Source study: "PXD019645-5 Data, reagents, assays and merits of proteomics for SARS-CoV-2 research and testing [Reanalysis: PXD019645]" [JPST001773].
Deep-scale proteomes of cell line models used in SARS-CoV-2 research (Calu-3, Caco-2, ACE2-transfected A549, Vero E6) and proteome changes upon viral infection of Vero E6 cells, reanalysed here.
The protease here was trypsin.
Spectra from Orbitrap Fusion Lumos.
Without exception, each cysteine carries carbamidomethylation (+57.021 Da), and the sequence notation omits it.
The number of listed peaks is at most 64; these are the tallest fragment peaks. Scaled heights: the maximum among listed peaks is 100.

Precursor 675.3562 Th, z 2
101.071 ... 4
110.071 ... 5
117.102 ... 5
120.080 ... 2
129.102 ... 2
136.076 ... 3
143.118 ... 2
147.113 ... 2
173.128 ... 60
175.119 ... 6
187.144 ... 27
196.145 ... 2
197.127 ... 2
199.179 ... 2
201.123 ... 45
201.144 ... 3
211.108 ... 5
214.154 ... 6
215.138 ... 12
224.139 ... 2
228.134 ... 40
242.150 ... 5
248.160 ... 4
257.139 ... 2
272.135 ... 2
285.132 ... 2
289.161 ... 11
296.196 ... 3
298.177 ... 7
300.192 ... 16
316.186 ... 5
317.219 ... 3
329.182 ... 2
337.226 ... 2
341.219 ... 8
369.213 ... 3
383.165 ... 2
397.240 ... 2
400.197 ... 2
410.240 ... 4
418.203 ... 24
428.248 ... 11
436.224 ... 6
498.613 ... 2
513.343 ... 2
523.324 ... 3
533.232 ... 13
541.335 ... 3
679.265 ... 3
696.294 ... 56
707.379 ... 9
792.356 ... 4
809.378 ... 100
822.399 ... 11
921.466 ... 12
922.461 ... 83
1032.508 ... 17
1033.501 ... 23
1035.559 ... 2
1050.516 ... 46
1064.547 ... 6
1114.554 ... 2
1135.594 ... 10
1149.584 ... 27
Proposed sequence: SIVQIIYDENR
Conf.: low
Also possible: SLVQIIYDENR, low
The I/L forms fit the peaks equally well.
Matched peaks, assuming the first: 101.071: imm. Q | 136.076: imm. Y | 173.128: a2 | 175.119: y1 | 201.123: b2 | 214.154: internal-QI-CO | 228.134: internal-VQ | 242.150: internal-QI | 272.135: y2-NH3 | 289.161: y2 | 300.192: b3 | 341.219: internal-IVQ | 400.197: y3-H2O | 410.240: b4-H2O | 418.203: y3 | 428.248: b4 | 513.343: a5 | 523.324: b5-H2O | 533.232: y4 | 541.335: b5 | 679.265: y5-NH3 | 696.294: y5 | 792.356: y6-NH3 | 809.378: y6 | 922.461: y7 | 1032.508: y8-H2O | 1033.501: y8-NH3 | 1050.516: y8 | 1149.584: y9